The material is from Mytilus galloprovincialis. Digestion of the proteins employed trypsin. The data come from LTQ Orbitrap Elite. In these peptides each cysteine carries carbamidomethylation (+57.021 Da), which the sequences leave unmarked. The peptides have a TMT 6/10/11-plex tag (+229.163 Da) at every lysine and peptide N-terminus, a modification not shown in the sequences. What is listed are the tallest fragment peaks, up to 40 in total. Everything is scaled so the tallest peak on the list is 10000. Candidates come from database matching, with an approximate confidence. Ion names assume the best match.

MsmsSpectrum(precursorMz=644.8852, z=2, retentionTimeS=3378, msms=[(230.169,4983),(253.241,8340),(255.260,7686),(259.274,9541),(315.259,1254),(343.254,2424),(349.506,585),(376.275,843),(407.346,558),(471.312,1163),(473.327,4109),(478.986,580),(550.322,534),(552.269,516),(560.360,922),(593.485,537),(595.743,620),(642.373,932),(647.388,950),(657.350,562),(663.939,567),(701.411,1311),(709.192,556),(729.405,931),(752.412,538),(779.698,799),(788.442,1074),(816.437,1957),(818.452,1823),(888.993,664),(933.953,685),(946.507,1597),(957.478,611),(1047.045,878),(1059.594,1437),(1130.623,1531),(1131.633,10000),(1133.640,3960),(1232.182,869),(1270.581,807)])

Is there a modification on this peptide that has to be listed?
The answer is no.

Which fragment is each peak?
376.28 -> y1 +K, 473.33 -> y2 +P, 560.36 -> y3 +S, 647.39 -> y4 +S, 818.45 -> y6 +GN, 946.51 -> y7 +Q, 343.25 -> b1 +L, 471.31 -> b2 +Q, 642.37 -> b4 +GN, 729.41 -> b5 +S, 816.44 -> b6 +S, 315.26 -> a1, 701.41 -> a5, 788.44 -> a6, 230.17 -> intact tag

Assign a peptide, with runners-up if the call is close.
LQGNSSPK (99%)

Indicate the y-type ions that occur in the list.
y1, y2, y3, y4, y6 and y7.

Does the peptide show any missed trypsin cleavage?
No.

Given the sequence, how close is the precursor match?
The calculated m/z equals 644.8849; accordingly, the error equals +0.5 ppm.

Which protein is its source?
VWFD domain-containing protein (MGAL_10B075027, A0A8B6DL53), residues 1473 to 1480.